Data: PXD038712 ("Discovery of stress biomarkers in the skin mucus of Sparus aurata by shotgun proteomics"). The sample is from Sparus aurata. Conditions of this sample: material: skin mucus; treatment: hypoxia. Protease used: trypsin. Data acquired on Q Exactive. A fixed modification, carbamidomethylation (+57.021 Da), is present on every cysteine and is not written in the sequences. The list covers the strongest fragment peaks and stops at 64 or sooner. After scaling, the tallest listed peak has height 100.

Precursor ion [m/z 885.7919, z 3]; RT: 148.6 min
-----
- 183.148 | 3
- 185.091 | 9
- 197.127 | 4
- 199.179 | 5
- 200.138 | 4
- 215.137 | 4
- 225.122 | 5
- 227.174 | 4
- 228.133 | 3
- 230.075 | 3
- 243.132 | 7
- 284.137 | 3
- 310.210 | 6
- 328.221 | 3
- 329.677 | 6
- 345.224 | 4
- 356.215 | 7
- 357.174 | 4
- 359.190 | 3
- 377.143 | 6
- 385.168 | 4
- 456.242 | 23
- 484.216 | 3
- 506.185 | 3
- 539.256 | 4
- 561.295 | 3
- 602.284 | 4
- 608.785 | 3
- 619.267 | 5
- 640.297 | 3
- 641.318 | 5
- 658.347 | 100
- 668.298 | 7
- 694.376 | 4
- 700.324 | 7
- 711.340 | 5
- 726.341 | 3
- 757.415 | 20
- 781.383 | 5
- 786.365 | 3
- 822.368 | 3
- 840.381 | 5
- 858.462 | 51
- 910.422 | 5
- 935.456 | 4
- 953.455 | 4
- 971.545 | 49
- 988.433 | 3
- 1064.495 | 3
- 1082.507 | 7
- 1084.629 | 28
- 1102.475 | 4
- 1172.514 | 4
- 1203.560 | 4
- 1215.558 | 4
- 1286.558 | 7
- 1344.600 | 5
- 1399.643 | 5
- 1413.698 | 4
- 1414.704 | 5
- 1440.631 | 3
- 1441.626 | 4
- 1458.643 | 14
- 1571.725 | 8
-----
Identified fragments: y3 +AVR = 345.224; y5 +SE = 561.295; y6 +P = 658.347; y6^2 = 329.677; y7 +V = 757.415; y8 +T = 858.462; y9 +L = 971.545; y10 +I = 1084.629; b4 = 357.174; b7 +PWA = 711.340; b8 +E = 840.381; b10 +LE = 1082.507; b12 +FD = 1344.600; b13 +N = 1458.643; b14 +I = 1571.725; y6-NH3 = 641.318; b8-H2O = 822.368; b9-H2O = 935.456; b10-H2O = 1064.495; b13-H2O = 1440.631; b13-NH3 = 1441.626; PS internal = 185.091; VP internal = 197.127; II-CO internal = 199.179; NI-CO internal = 200.138; LT internal = 215.137; EL-H2O internal = 225.122; II internal = 227.174; NI internal = 228.133; DN internal = 230.075; EL internal = 243.132; PW internal = 284.137; ILT-H2O internal = 310.210; ILT internal = 328.221; FDN internal = 377.143; PSEA internal = 385.168; DNII internal = 456.242; PWAE internal = 484.216; EFDN internal = 506.185; PSPWA internal = 539.256; PSPWAE internal = 668.298; PWAELE internal = 726.341
Best match: TAPSPWAELEFDNIILTVPSEAVR - confident, 99%
Mods: none; Elemental formula: C121H187N29O38; Calculated mass: 2654.3592 Da; Mass error: -2.0 ppm; Matched intensity: 82%; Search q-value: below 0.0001; Source protein: Si:ch211-210b2.2 (LOC115569421, A0A671TIB5); Precursor neutral mass: 2654.354 Da; Order not fixed by the main ion series: T1-S4, P5-A7, L9-E10, F11-D12, S20-E21, A22-R24